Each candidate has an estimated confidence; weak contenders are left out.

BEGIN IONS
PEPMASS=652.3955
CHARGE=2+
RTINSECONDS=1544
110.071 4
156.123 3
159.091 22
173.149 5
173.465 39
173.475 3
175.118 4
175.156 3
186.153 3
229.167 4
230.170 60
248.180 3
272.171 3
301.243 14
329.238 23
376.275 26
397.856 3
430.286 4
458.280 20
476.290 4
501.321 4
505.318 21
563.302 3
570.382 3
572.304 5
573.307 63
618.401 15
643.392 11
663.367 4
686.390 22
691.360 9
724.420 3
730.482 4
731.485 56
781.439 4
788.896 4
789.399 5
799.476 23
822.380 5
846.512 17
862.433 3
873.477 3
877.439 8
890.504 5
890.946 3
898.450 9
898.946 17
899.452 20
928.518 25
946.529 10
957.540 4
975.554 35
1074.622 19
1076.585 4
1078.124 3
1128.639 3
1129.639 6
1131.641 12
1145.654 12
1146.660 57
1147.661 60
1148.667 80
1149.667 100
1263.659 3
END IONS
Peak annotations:
b3 573.307
cleaved tag 230.170
y4 731.485
y6 975.554
y1 376.275
b6 928.518
b5 799.476
b1 329.238
b4 686.390
y2 505.318
b2 458.280
y5 846.512
y3 618.401
a1 301.243
precursor-18^2+ 643.392
a2 430.286
y6-18 957.540
Proposed peptide: (tmt)-VEDLLEK(tmt) - very high, 99%
PTMs: a TMT 6/10/11-plex tag on the N-terminus and a TMT 6/10/11-plex tag on K7; Formula: C53[13C]8H104N10[15N]2O18; Monoisotopic mass: 1302.7801 Da; Backbone bonds with an ion: 6 of 6; From protein: Ca3427-like PBP 2 domain-containing protein (CTHT_0050400, G0SD13); Taxon: Chaetomium thermophilum; Precursor neutral mass: 1302.776 Da; Order taken from the database: none
Apparently also in the isolation window: (tmt)-FGEGAWWC(cam)TK(tmt)PR [z=3] - y1 175.118, y2 272.171, b3 563.302, b5 691.360, b6 877.439, y5 890.504, y6 1076.585

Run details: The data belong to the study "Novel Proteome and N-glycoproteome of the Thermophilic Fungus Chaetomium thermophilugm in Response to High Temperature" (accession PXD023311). The sample originates from Thermochaetoides thermophila. Recorded for this sample: strain: CGMCC 3.17990; material: mycelium; medium: CCM medium; time: 3 days growth; temperature: 30, 50 and 55 °C mixed in one TMT set; fraction: 11. Enzyme used for proteolysis: trypsin. Spectra from Q Exactive Plus, fragmentation method HCD.